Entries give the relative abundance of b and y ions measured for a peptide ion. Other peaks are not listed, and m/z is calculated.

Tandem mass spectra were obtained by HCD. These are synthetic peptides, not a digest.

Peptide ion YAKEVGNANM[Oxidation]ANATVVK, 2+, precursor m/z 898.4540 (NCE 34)
147.1128: 35 <y1>;
235.1077: 14 <b2>;
246.1812: 44 <y2>;
345.2496: 13 <y3>;
363.2027: 19 <b3>;
446.2973: 21 <y4>;
474.2327: 34 <b9++>;
482.2500: 5 <y9++>;
492.2453: 100 <b4>;
517.3344: 18 <y5>;
591.3137: 36 <b5>;
631.3774: 14 <y6>;
640.2904: 6 <b12++>;
648.3351: 6 <b6>;
675.8090: 13 <b13++>;
702.4145: 17 <y7>;
781.4037: 14 <y15++>;
833.4152: 9 <b8>;
849.4499: 7 <y8>;
947.4581: 7 <b9>;
963.4928: 14 <y9>;
1034.5299: 12 <y10>;
1148.5729: 12 <y11>;
1205.5942: 51 <y12>;
1304.6627: 22 <y13>;
1433.7053: 13 <y14>

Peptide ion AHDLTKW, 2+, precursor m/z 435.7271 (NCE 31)
205.0972: 38 <y1>;
209.1033: 100 <b2>;
324.1302: 67 <b3>;
333.1921: 22 <y2>;
400.2085: 34 <y6++>;
434.2398: 10 <y3>;
437.2143: 21 <b4>;
538.2620: 11 <b5>;
547.3239: 7 <y4>;
662.3508: 19 <y5>;
666.3569: 4 <b6>;
799.4097: 2 <y6>

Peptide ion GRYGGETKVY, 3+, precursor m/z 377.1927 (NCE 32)
182.0812: 58 <y1>;
214.1299: 73 <b2>;
246.1217: 2 <b5++>;
255.6497: 2 <y4++>;
281.1496: 14 <y2>;
377.1932: 24 <b3>;
409.2445: 20 <y3>;
434.2146: 46 <b4>;
474.7485: 11 <b9++>;
491.2361: 100 <b5>;
510.2922: 19 <y4>;
620.2787: 25 <b6>;
721.3264: 9 <b7>;
849.4213: 6 <b8>

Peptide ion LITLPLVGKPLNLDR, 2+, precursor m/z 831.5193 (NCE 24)
175.1190: 11 <y1>;
227.1754: 16 <b2>;
328.2231: 53 <b3>;
441.3072: 16 <b4>;
611.3693: 79 <y11++>;
667.9114: 16 <y12++>;
718.4352: 37 <y13++>;
727.4097: 32 <y6>;
750.5124: 5 <b7>;
855.5047: 11 <y7>;
912.5261: 53 <y8>;
1011.5945: 11 <y9>;
1124.6786: 5 <y10>;
1221.7313: 100 <y11>;
1435.8632: 11 <y13>

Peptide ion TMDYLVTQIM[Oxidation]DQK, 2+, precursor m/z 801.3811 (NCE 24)
147.1128: 5 <y1>;
233.0954: 14 <b2>;
348.1224: 29 <b3>;
390.1983: 11 <y3>;
511.1857: 20 <b4>;
537.2337: 17 <y4>;
624.2698: 29 <b5>;
650.3178: 23 <y5>;
723.3382: 15 <b6>;
778.3763: 28 <y6>;
879.4241: 100 <y7>;
978.4924: 72 <y8>;
1091.5765: 28 <y9>;
1254.6399: 11 <y10>;
1369.6667: 21 <y11>

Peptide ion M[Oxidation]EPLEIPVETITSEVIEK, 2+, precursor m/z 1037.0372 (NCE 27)
277.0853: 10 <b2>;
374.1380: 2 <b3>;
389.2395: 3 <y3>;
487.2221: 7 <b4>;
488.3079: 1 <y4>;
616.2647: 30 <b5>;
672.8665: 2 <y12++>;
704.3825: 2 <y6>;
729.3488: 42 <b6>;
805.4302: 4 <y7>;
898.9982: 24 <y16++>;
925.4699: 1 <b8>;
1019.5619: 5 <y9>;
1148.6045: 4 <y10>;
1247.6730: 1 <y11>;
1344.7257: 100 <y12>;
1457.8097: 15 <y13>;
1586.8523: 6 <y14>;
1699.9364: 1 <y15>;
1796.9891: 5 <y16>

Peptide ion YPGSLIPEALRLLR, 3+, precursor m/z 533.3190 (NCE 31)
175.1190: 3 <y1>;
261.1234: 6 <b2>;
318.1448: 2 <b3>;
371.2583: 5 <y6++>;
405.1768: 1 <b4>;
484.3060: 26 <y8++>;
540.8480: 15 <y9++>;
597.3901: 13 <y10++>;
631.3450: 1 <b6>;
640.9061: 22 <y11++>;
669.4168: 100 <y12++>;
717.9432: 34 <y13++>;
967.6047: 3 <y8>

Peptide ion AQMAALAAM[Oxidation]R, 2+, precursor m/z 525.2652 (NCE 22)
175.1190: 3 <y1>;
200.1030: 99 <b2>;
322.1544: 4 <y2>;
331.1435: 28 <b3>;
393.1915: 18 <y3>;
402.1806: 19 <b4>;
425.7173: 13 <y8++>;
464.2286: 38 <y4>;
473.2177: 15 <b5>;
489.7466: 6 <y9++>;
577.3126: 37 <y5>;
586.3018: 12 <b6>;
648.3497: 48 <y6>;
657.3389: 6 <b7>;
719.3868: 53 <y7>;
728.3760: 1 <b8>;
850.4274: 100 <y8>

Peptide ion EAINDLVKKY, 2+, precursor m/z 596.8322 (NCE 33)
182.0812: 34 <y1>;
201.0870: 100 <b2>;
310.1761: 82 <y2>;
314.1711: 13 <b3>;
325.7154: 1 <y5++>;
383.2289: 2 <y6++>;
438.2711: 81 <y3>;
440.2504: 27 <y7++>;
496.7924: 44 <y8++>;
506.2953: 21 <b9++>;
532.3110: 23 <y9++>;
537.3395: 30 <y4>;
543.2409: 15 <b5>;
650.4236: 27 <y5>;
656.3250: 6 <b6>;
755.3934: 2 <b7>;
765.4505: 31 <y6>;
879.4935: 74 <y7>;
992.5775: 22 <y8>;
1011.5833: 6 <b9>;
1063.6146: 4 <y9>

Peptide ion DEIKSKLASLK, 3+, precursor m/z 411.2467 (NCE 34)
147.1128: 74 <y1>;
245.0768: 80 <b2>;
260.1969: 29 <y2>;
266.1787: 5 <y5++>;
330.2262: 7 <y6++>;
347.2289: 50 <y3>;
358.1609: 7 <b3>;
373.7422: 9 <y7++>;
407.7371: 4 <b7++>;
418.2660: 100 <y4>;
437.7896: 56 <y8++>;
443.2556: 1 <b8++>;
486.2558: 3 <b4>;
486.7717: 2 <b9++>;
494.3317: 42 <y9++>;
531.3501: 48 <y5>;
558.8530: 5 <y10++>;
573.2878: 10 <b5>;
659.4450: 14 <y6>;
701.3828: 6 <b6>;
746.4771: 68 <y7>;
874.5720: 12 <y8>;
972.5360: 1 <b9>

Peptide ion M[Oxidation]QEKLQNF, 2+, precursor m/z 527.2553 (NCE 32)
166.0863: 100 <y1>;
276.1013: 32 <b2>;
280.1292: 39 <y2>;
405.1439: 38 <b3>;
408.1878: 9 <y3>;
444.7158: 6 <b7++>;
533.2388: 9 <b4>;
646.3229: 25 <b5>;
649.3668: 22 <y5>;
774.3815: 34 <b6>;
778.4094: 33 <y6>;
888.4244: 12 <b7>

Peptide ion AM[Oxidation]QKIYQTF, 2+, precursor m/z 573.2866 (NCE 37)
166.0863: 100 <y1>;
219.0798: 35 <b2>;
267.1339: 73 <y2>;
294.6623: 2 <b5++>;
347.1384: 26 <b3>;
376.1940: 5 <b6++>;
464.2504: 4 <y7++>;
475.2333: 14 <b4>;
588.3174: 39 <b5>;
751.3807: 17 <b6>;
799.4349: 4 <y6>;
879.4393: 5 <b7>;
927.4935: 2 <y7>

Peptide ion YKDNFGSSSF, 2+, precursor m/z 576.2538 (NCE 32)
166.0863: 100 <y1>;
253.1183: 55 <y2>;
292.1656: 8 <b2>;
340.1503: 5 <y3>;
406.6823: 2 <b7++>;
407.1925: 5 <b3>;
427.1823: 2 <y4>;
484.2038: 2 <y5>;
521.2354: 4 <b4>;
631.2722: 4 <y6>;
668.3038: 8 <b5>;
725.3253: 7 <b6>;
812.3574: 9 <b7>;
899.3893: 7 <b8>;
986.4214: 8 <b9>;
988.4371: 7 <y9>